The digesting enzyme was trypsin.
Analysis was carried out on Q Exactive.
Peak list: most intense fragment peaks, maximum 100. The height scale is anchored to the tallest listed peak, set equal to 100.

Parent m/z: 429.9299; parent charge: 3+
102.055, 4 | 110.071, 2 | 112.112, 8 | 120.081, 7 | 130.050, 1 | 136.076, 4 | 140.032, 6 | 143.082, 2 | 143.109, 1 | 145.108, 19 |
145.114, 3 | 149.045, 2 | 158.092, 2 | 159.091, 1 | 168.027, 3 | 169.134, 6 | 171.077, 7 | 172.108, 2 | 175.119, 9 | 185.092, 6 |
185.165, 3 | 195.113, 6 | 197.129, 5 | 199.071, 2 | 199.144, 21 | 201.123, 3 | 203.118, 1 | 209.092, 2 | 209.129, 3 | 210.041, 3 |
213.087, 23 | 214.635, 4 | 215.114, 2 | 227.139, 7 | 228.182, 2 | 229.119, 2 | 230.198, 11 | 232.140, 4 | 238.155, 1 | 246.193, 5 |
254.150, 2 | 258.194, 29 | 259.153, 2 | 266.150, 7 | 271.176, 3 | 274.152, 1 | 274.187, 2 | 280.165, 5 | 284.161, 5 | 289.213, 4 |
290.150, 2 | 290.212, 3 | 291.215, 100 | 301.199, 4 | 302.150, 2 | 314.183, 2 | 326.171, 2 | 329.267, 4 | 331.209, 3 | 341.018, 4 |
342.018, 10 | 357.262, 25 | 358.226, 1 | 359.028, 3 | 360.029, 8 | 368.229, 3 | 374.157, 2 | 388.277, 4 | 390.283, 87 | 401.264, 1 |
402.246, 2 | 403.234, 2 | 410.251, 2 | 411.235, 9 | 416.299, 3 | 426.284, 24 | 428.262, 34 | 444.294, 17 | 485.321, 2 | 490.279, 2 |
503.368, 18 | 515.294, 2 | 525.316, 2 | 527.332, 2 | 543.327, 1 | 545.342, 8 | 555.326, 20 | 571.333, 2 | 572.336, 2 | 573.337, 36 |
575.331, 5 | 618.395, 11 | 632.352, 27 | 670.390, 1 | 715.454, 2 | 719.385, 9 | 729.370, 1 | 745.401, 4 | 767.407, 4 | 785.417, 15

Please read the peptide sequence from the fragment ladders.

Precursor neutral mass is 1286.768 Da (m/z 429.9299, charge state 3+).

The y ladder begins at 19.018 (water plus a proton) and is read from the C-terminus:
y1 291.215: +272.197 = K(+144.10)
y2 390.283: +99.068 = V
y3 503.368: +113.085 = L/I
y4 618.395: +115.027 = D
y5 715.454: +97.059 = P
Subtract the last y ion from the whole peptide (MH+): 572.32 = a gap, left open

Stepping through the b ions from the N-terminus, beginning from a proton (1.007):
b1 258.194: +257.187 = L/I with the terminal +144.10
b2 357.262: +99.068 = V
b3 444.294: +87.032 = S
b4 573.337: +129.043 = E
b5 670.390: +97.053 = P
b6 785.417: +115.027 = D
Remaining mass between the last b ion and MH+ - H2O: 484.35 = a gap, left open

The sequence assigned to this spectrum is [iTRAQ4plex]-LVSEPDIVK[iTRAQ4plex], and its computed mass is 1286.769 Da. Telling L from I takes more than these masses.

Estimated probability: 0.99
Assignments:
| m/z | ion |
|---|---|
| 291.22 | y1 |
| 390.28 | y2 |
| 503.37 | y3 |
| 618.40 | y4 |
| 715.45 | y5 |
| 358.23 | y5++ |
| 258.19 | b1 |
| 357.26 | b2 |
| 444.29 | b3 |
| 573.34 | b4 |
| 670.39 | b5 |
| 785.42 | b6 |
| 274.19 | y1-NH3 |
| 426.28 | b3-H2O |
| 555.33 | b4-H2O |
| 767.41 | b6-H2O |
| 230.20 | a1 |
| 329.27 | a2 |
| 416.30 | a3 |
| 545.34 | a4 |
| 185.09 | int(PD-CO) |
| 201.12 | int(DI-CO) |
| 213.09 | int(PD) |
| 229.12 | int(DI) |
| 326.17 | int(PDI) |
| 102.06 | imm. E |
| 145.11 | intact tag |